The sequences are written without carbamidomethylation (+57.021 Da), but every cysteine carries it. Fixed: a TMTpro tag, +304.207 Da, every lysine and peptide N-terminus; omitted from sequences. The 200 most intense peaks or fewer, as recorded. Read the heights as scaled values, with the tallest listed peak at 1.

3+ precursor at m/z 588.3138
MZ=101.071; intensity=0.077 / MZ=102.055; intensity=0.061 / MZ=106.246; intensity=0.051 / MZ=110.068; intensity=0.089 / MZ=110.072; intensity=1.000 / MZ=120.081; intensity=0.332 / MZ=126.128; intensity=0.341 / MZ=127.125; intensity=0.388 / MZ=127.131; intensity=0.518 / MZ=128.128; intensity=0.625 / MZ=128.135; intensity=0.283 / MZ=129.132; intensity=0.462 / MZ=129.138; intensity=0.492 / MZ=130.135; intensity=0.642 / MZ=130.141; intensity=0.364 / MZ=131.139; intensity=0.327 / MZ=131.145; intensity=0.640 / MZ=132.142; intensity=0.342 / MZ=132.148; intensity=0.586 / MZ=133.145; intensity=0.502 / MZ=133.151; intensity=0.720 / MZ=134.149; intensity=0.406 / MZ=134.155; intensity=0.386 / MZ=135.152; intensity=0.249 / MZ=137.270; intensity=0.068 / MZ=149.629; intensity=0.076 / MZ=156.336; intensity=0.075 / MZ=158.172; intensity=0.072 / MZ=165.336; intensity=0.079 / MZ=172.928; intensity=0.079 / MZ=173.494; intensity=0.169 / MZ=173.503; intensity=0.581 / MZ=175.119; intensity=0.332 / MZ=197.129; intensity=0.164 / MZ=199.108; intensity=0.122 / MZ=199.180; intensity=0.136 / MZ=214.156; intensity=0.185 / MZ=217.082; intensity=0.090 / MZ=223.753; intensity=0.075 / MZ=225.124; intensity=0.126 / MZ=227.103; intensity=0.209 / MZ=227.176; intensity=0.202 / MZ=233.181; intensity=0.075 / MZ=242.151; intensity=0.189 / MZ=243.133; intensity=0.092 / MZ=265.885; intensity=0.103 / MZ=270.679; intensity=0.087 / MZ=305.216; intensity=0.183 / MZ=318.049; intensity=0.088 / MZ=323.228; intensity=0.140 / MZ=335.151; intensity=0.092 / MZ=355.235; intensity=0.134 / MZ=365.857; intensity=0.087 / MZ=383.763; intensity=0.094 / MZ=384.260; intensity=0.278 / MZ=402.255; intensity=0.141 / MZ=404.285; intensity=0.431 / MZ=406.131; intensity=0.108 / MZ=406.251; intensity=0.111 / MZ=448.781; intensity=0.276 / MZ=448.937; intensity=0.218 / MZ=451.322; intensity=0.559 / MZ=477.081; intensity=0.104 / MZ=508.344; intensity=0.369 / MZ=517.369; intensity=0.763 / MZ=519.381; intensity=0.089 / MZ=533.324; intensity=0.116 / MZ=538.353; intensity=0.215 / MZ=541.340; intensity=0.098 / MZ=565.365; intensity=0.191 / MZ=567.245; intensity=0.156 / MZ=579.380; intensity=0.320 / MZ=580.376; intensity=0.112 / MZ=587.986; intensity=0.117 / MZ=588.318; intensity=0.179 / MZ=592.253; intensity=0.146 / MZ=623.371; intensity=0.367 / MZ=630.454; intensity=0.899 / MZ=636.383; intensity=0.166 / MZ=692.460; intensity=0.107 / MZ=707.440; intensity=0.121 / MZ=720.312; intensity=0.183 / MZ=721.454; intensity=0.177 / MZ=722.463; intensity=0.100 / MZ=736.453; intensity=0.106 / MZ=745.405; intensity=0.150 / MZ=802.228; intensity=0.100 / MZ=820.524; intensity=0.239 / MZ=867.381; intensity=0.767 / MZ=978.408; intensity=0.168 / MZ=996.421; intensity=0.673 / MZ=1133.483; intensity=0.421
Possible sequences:
- VIIHEFQEQCR - confident, 99%
Mods: only the fixed ones
Molecular formula: C71[13C]7H124N20[15N]2O22S
Calculated mass: 1761.9157 Da
Explained intensity: 67%
Cleavages seen: 9 of 10
Stretches of unproven order: E8-Q9
Peak annotations:
| m/z | ion |
|---|---|
| 175.12 | y1 |
| 335.15 | y2 |
| 592.25 | y4 |
| 720.31 | y5 |
| 867.38 | y6 |
| 996.42 | y7 |
| 1133.48 | y8 |
| 567.25 | y8++ |
| 404.29 | b1 |
| 517.37 | b2 |
| 630.45 | b3 |
| 384.26 | b4++ |
| 448.78 | b5++ |
| 978.41 | y7-H2O |
| 588.32 | precursor+++ |
| 199.18 | II-CO internal |
| 227.18 | II internal |
| 101.07 | Q immonium |
| 102.06 | E immonium |
| 110.07 | H immonium |
| 120.08 | F immonium |
| 305.22 | whole tag |
| 126.13 | tag reporter |
| 127.13 | tag reporter |
| 127.13 | tag reporter |
| 128.13 | tag reporter |
| 128.14 | tag reporter |
| 129.13 | tag reporter |
| 129.14 | tag reporter |
| 130.14 | tag reporter |
| 130.14 | tag reporter |
| 131.14 | tag reporter |
| 131.15 | tag reporter |
| 132.14 | tag reporter |
| 132.15 | tag reporter |
| 133.15 | tag reporter |
| 133.15 | tag reporter |
| 134.15 | tag reporter |
| 134.16 | tag reporter |
| 135.15 | tag reporter |

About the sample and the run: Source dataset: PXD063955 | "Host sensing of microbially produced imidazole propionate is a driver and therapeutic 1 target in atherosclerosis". Source species: Mus musculus. Digestion protease: trypsin. Instrument and fragmentation method: Orbitrap Fusion, HCD.